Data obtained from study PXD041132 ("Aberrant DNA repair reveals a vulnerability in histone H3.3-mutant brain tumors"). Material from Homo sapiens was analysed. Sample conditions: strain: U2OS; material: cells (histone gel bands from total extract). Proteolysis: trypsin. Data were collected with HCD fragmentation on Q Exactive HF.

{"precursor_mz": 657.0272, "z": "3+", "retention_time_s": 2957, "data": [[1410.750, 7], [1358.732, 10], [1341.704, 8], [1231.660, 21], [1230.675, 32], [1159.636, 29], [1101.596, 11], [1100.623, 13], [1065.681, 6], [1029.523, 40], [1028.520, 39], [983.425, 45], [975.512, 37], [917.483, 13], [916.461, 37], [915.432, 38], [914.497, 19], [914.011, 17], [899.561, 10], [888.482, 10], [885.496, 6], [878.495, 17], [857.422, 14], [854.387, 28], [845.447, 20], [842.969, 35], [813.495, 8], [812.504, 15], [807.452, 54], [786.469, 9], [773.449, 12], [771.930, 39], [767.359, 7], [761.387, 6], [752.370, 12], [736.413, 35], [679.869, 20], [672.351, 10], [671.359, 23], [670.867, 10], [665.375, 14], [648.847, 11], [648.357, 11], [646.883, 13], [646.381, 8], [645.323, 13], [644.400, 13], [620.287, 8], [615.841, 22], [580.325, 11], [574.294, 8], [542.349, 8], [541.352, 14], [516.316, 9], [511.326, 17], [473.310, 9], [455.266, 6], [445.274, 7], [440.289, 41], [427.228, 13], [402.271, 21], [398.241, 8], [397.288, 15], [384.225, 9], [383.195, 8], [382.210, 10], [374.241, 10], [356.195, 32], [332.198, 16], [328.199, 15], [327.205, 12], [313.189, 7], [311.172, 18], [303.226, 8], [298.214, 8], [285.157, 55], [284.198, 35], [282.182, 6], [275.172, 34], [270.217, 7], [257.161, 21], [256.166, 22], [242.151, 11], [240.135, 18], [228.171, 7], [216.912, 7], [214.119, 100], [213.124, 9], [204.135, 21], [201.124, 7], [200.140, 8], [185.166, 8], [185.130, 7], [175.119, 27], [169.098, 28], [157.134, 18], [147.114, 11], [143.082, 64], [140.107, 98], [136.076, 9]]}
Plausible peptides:
* AAAAAAALQAK[Propionyl]SDEKAAVAGK (prob. 90%)
Modified residues: propionylation on K11 | Elemental formula: C84H145N25O29 | Theoretical neutral mass: 1968.0640 Da | Explained intensity: 48% | Backbone bonds with an ion: 18 of 20 | Protein match: Large ribosomal subunit protein uL4 (RPL4, P36578) | Neutral mass: 1968.060 Da | Order taken from the database: E14-K15
Identified fragments: {"b3": 214.12, "b2": 143.08, "b4": 285.16, "y16²⁺": 807.45, "y15²⁺": 771.93, "y10": 975.51, "y17²⁺": 842.97, "y14²⁺": 736.41, "y3": 275.17, "b5": 356.20, "y12": 1230.68, "y11": 1159.64, "y13-NH3²⁺": 671.36, "internal AK[Propionyl]": 256.17, "y12²⁺": 615.84, "y3-H2O": 257.16, "y2": 204.14, "y13²⁺": 679.87, "internal AL-CO": 157.13, "y19²⁺": 914.01, "y18²⁺": 878.50, "a5": 328.20, "b6": 427.23, "internal AAAL": 327.21, "y8": 773.45, "internal LQ": 242.15, "y1": 147.11, "y11²⁺": 580.33, "y13": 1358.73, "y13-H2O²⁺": 670.87, "y4": 374.24, "y9": 888.48, "internal QAK[Propionyl]": 384.23, "y6": 516.32, "y13-NH3": 1341.70, "internal KA": 200.14, "internal AL": 185.13, "internal ALQ": 313.19, "y5": 445.27, "internal AK[Propionyl]-CO": 228.17}